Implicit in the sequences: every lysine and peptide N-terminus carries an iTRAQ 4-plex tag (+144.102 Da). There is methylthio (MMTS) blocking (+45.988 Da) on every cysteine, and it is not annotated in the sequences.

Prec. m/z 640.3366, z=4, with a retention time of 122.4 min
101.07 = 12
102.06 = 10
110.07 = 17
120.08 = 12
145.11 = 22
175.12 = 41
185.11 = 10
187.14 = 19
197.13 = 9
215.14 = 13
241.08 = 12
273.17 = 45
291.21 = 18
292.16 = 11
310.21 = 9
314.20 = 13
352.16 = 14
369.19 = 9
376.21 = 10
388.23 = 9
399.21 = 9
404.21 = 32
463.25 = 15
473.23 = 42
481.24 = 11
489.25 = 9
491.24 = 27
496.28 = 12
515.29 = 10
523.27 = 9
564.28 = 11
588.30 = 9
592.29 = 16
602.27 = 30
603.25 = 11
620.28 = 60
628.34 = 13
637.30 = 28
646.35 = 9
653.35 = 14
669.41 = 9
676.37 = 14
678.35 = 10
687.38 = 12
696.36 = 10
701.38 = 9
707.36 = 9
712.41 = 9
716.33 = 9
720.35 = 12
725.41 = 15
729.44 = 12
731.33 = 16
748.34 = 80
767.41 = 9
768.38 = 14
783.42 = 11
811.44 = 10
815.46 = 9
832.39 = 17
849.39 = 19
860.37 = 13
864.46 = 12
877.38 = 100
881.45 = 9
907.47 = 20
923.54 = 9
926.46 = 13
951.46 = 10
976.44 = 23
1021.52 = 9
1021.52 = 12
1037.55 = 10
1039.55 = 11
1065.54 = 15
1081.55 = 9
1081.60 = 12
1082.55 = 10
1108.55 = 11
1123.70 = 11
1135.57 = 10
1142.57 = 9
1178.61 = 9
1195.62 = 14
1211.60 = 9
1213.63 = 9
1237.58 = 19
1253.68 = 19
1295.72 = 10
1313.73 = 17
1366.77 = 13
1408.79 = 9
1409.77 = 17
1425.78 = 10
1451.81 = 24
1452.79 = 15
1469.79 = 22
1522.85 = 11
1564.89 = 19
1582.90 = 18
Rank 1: QMSEQEVLTLLSNPDRELRR (99%)
Modified residues: only the fixed ones
Chemical formula: C104[13C]3H184N33[15N]O36S
Precursor error: -9.0 ppm
Explained intensity: 50%
Cleavages seen: 11 of 19
From protein: Oligoendopeptidase F (DN052_09705, A0A2W1KG32)
Position in protein: 193-212
Organism: Acidithiobacillus ferrooxidans
Measured neutral mass: 2557.317 Da
Residues the ladder does not order: T9-L10, L11-D15, R16-R19
Marked peaks:
877.38 b6
748.34 b5
620.28 b4
273.17 b1
473.23 b3-18
175.12 y1
404.21 b2
602.27 b4-18
491.24 b3
1451.81 y12-18
976.44 b7
1469.79 y12
145.11 intact tag
187.14 internal LT-28
1564.89 y13-18
1582.90 y13
463.25 a3
1452.79 y12-17
676.37 y11-17^2
860.37 b6-17
215.14 internal LT
628.34 y10^2
314.20 y2-17
729.44 y5
720.35 a5
101.07 Imm-Q
783.42 y13-17^2
603.25 b4-17
376.21 a2
1037.55 y8-18
712.41 y5-17
369.19 internal PDR
767.41 internal PDRELR

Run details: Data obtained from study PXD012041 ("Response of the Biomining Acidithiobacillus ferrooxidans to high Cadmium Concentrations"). The biological material was derived from Acidithiobacillus ferrooxidans ATCC 53993. Experimental condition: strain: ATCC 53993; material: cells; itraq mix: control (114), adapted to 100 mM CdSO4 (115), 60 min shock in 75 mM CdSO4 (116). The proteins underwent trypsin digestion. The mass spectrometer was TripleTOF 5600.